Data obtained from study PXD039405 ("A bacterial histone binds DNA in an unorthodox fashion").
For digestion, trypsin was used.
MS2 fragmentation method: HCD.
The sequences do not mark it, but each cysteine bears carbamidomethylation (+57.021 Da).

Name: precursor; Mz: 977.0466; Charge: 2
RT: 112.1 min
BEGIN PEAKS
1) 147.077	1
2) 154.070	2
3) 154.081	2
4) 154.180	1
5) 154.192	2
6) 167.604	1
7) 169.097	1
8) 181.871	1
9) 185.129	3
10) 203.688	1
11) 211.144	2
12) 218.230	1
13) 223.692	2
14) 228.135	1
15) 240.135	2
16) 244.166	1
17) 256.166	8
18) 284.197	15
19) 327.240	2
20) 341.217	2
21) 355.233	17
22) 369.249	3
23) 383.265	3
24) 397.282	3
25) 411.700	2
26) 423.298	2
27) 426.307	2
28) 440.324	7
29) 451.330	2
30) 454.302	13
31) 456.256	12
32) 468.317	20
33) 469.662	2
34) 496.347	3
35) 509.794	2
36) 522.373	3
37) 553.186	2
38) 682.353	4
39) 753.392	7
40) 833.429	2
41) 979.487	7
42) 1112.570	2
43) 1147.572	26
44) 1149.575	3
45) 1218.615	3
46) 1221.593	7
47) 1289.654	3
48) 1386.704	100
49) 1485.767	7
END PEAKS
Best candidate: LVALAVPAAPAPEAPEPPSR
Posterior probability: 99%
Modified residues: none
Formula: C89H145N23O26
Calculated mass: 1952.0731 Da
Mass error: +2.8 ppm
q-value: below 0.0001
From protein: General secretion pathway protein GspM (B9G79_10945, A0A1Z3N9D0)
Protein positions: 197-216
Neutral mass: 1952.079 Da
Peaks accounted for:
m/z 456.26: y4
m/z 682.35: y6
m/z 753.39: y7
m/z 979.49: y9
m/z 1147.57: y11
m/z 1218.62: y12
m/z 1289.65: y13
m/z 1386.70: y14
m/z 1485.77: y15
m/z 284.20: b3
m/z 397.28: b4
m/z 468.32: b5
m/z 440.32: a5
m/z 169.10: internal PA
m/z 185.13: internal AL
m/z 240.14: internal PAA
m/z 256.17: internal ALA
m/z 355.23: internal VALA